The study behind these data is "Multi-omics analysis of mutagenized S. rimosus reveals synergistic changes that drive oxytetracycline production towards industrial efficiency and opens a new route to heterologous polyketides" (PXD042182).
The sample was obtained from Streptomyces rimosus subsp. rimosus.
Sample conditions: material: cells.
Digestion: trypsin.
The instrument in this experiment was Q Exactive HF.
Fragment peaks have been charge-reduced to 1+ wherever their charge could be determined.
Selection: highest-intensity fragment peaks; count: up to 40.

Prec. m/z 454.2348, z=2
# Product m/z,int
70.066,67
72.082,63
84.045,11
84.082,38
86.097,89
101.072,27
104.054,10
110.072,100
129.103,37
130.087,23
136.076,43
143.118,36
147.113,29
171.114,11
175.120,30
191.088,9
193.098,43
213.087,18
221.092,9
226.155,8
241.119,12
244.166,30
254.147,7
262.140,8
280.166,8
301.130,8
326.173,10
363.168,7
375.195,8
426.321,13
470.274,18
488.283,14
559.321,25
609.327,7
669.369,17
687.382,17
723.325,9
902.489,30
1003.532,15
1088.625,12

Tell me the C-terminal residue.
R, that is, arginine.

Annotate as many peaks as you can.
86.10 → imm(L/I)
136.08 → imm(Y)
193.10 → a2
175.12 → y1
101.07 → imm(Q)
559.32 → y5
470.27 → y4-H2O
669.37 → y6-H2O
687.38 → y6
488.28 → y4
84.05 → imm(E-H2O)
221.09 → b2
375.20 → y3
280.17 → y5(2+)
363.17 → internal-YQA

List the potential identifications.
- GYQALAER - 99%

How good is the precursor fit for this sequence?
Calculated m/z 454.2352 implies an error of -1.0 ppm.

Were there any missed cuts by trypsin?
None.

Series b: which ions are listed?
b2.

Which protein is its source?
Pentachlorophenol 4-monooxygenase (pcpB2, A0ABY3YXK7), residues 239 to 246.